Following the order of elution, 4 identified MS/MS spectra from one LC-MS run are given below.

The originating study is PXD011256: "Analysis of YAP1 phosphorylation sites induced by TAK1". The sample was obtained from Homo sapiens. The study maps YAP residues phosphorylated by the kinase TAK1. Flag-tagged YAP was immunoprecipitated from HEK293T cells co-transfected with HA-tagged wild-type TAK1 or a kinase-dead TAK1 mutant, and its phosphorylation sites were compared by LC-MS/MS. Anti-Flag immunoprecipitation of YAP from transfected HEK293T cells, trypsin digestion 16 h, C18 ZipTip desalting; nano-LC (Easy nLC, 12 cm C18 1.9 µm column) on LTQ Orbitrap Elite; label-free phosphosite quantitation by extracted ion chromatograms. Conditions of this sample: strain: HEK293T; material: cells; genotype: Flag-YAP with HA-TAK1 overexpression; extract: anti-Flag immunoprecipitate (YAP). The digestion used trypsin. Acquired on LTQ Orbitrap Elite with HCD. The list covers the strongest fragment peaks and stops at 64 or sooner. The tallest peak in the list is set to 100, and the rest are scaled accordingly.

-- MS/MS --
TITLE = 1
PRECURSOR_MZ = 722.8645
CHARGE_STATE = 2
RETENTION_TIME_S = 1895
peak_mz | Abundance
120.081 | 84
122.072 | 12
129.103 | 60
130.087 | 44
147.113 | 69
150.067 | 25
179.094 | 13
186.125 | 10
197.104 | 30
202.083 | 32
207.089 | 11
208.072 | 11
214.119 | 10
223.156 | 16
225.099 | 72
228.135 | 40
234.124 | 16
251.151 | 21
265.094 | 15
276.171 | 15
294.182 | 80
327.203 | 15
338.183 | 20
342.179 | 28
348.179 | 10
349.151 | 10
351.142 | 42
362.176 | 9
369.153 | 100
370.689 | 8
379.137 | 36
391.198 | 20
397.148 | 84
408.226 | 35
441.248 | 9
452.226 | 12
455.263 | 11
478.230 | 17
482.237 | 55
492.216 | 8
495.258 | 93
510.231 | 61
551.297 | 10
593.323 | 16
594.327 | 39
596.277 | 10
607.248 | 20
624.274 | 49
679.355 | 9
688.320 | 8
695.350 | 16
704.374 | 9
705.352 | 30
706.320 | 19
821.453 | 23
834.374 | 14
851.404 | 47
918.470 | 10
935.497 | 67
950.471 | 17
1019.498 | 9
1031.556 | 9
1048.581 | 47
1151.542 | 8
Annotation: 147.113 -> y1, 294.182 -> y2, 408.226 -> y3, 495.258 -> y4, 594.327 -> y5, 821.453 -> y7, 935.497 -> y8, 1048.581 -> y9, 593.323 -> y10^2+, 397.148 -> b4, 510.231 -> b5, 624.274 -> b6, 362.176 -> b7^2+, 851.404 -> b8, 950.471 -> b9, 1151.542 -> b11, 129.103 -> y1-H2O, 130.087 -> y1-NH3, 276.171 -> y2-H2O, 391.198 -> y3-NH3, 478.230 -> y4-NH3, 704.374 -> y6-H2O, 705.352 -> y6-NH3, 918.470 -> y8-NH3, 1031.556 -> y9-NH3, 379.137 -> b4-H2O, 607.248 -> b6-NH3, 706.320 -> b7-NH3, 834.374 -> b8-NH3, 1019.498 -> b10-H2O, 369.153 -> a4, 482.237 -> a5, 596.277 -> a6, 186.125 -> internal-NV-CO, 197.104 -> internal-SH-CO, 202.083 -> internal-SN, 207.089 -> internal-SH-H2O, 214.119 -> internal-NV, 223.156 -> internal-HL-CO, 225.099 -> internal-SH, 228.135 -> internal-LN, 251.151 -> internal-HL, 327.203 -> internal-LNV, 338.183 -> internal-SHL, 342.179 -> internal-NVQ, 349.151 -> internal-SNF, 441.248 -> internal-NVQV, 452.226 -> internal-SHLN, 455.263 -> internal-LNVQ, 120.081 -> F immonium
Leading candidate: GDSHLNVQVSNFK
Estimated probability: 0.99
Other contenders: none

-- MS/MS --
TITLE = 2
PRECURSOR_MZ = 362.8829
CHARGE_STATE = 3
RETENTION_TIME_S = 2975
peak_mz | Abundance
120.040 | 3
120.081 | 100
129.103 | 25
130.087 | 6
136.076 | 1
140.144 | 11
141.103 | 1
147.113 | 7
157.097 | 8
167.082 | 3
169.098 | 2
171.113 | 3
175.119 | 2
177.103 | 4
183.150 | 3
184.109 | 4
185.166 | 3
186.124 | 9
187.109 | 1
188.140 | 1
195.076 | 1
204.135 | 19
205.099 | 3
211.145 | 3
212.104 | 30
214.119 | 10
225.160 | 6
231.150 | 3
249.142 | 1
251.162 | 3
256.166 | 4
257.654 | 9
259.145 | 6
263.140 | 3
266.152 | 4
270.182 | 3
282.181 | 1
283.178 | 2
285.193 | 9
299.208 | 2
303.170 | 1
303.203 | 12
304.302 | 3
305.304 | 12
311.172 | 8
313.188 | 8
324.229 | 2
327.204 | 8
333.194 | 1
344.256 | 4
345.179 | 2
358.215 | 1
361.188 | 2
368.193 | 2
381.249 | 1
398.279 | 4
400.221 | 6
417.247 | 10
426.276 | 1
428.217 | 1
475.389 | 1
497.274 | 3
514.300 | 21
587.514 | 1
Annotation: 147.113 -> y1, 204.135 -> y2, 303.203 -> y3, 417.247 -> y4, 514.300 -> y5, 257.654 -> y5^2+, 157.097 -> b2, 256.166 -> b3, 426.276 -> b5, 130.087 -> y1-NH3, 186.124 -> y2-H2O, 187.109 -> y2-NH3, 285.193 -> y3-H2O, 400.221 -> y4-NH3, 497.274 -> y5-NH3, 249.142 -> y5-NH3^2+, 129.103 -> a2, 398.279 -> a5, 171.113 -> internal-IG, 177.103 -> internal-GF-CO, 184.109 -> internal-PN-CO, 205.099 -> internal-GF, 212.104 -> internal-PN, 214.119 -> internal-NV, 270.182 -> internal-GVI, 311.172 -> internal-PNV, 327.204 -> internal-GVIG, 368.193 -> internal-PNVG, 120.081 -> F immonium
Leading candidate: VGVIGFPNVGK
Estimated probability: 0.99
Other contenders: none

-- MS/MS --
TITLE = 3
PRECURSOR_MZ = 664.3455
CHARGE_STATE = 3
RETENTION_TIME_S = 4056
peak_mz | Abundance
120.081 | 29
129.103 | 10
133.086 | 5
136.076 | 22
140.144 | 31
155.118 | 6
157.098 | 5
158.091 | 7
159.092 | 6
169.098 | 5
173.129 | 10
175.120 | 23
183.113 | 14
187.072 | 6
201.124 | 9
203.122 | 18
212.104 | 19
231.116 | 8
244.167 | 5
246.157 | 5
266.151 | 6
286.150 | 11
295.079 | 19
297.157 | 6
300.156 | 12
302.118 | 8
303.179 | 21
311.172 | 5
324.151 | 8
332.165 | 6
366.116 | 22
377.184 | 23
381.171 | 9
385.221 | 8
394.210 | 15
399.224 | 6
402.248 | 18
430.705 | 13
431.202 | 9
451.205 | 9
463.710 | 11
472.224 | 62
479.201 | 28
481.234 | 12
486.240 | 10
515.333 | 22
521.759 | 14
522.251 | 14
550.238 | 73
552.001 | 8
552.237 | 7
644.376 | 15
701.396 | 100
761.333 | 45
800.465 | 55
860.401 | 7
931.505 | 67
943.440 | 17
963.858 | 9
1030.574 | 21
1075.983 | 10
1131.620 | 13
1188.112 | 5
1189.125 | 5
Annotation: 175.120 -> y1, 246.157 -> y2, 303.179 -> y3, 402.248 -> y4, 515.333 -> y5, 644.376 -> y6, 701.396 -> y7, 800.465 -> y8, 931.505 -> y9, 1030.574 -> y10, 1131.620 -> y11, 295.079 -> b2, 366.116 -> b3, 479.201 -> b4, 550.238 -> b5, 761.333 -> b7, 860.401 -> b8, 158.091 -> y1-NH3, 286.150 -> y3-NH3, 385.221 -> y4-NH3, 302.118 -> b3-CH4SO, 486.240 -> b5-CH4SO, 943.440 -> b9-H2O, 451.205 -> a4, 129.103 -> internal-VG-CO, 157.098 -> internal-VG, 169.098 -> internal-AP, 173.129 -> internal-VT-CO, 183.113 -> internal-VT-H2O, 187.072 -> internal-GE, 201.124 -> internal-VT, 203.122 -> internal-VM-CO, 212.104 -> internal-PN, 231.116 -> internal-VM, 300.156 -> internal-GEL, 311.172 -> internal-PNV, 332.165 -> internal-M[+15.9949]AI, 399.224 -> internal-VGEL
Leading candidate: M[+15.9949]M[+15.9949]AIAPNVTVMVGELVGAR
Estimated probability: 0.99
Other contenders: none

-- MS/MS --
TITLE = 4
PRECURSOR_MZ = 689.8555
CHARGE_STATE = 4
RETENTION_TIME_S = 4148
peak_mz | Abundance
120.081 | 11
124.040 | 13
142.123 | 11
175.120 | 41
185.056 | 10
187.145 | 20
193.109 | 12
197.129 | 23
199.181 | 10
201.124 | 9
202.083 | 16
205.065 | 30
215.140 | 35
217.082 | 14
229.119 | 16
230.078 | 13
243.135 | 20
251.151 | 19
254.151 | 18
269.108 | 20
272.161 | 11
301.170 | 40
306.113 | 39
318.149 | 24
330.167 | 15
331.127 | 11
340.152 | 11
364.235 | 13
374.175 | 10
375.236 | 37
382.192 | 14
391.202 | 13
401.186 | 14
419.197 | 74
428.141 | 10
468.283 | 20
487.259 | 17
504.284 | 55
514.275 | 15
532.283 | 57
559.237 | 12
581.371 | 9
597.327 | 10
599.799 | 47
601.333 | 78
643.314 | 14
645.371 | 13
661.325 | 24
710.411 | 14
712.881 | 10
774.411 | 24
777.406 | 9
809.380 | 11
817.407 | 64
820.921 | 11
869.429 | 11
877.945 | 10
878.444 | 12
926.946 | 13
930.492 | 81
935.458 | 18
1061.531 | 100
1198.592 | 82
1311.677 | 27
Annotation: 175.120 -> y1, 375.236 -> y3, 504.284 -> y4, 601.333 -> y5, 301.170 -> y5^2+, 817.407 -> y7, 930.492 -> y8, 1061.531 -> y9, 1198.592 -> y10, 599.799 -> y10^2+, 1311.677 -> y11, 712.881 -> y12^2+, 777.406 -> y13^2+, 820.921 -> y14^2+, 877.945 -> y15^2+, 935.458 -> y16^2+, 215.140 -> b2, 272.161 -> b3, 419.197 -> b4, 532.283 -> b5, 645.371 -> b6, 774.411 -> b7, 869.429 -> y15-NH3^2+, 926.946 -> y16-NH3^2+, 197.129 -> b2-H2O, 254.151 -> b3-H2O, 401.186 -> b4-H2O, 468.283 -> b5-CH4SO, 514.275 -> b5-H2O, 581.371 -> b6-CH4SO, 710.411 -> b7-CH4SO, 187.145 -> a2, 391.202 -> a4, 201.124 -> internal-SL, 202.083 -> internal-NS, 205.065 -> internal-GM[+15.9949], 217.082 -> internal-SE, 229.119 -> internal-ID, 230.078 -> internal-DN, 243.135 -> internal-LE, 251.151 -> internal-LH, 269.108 -> internal-HM, 306.113 -> internal-TGM[+15.9949], 318.149 -> internal-GM[+15.9949]L, 330.167 -> internal-SEL, 331.127 -> internal-NSE, 364.235 -> internal-LLH, 374.175 -> internal-MLE, 382.192 -> internal-LHM, 878.444 -> y15^2+ iso1
Leading candidate: ITGM[+15.9949]LLEIDNSELLHMLESPESLR
Estimated probability: 0.99
Other contenders: none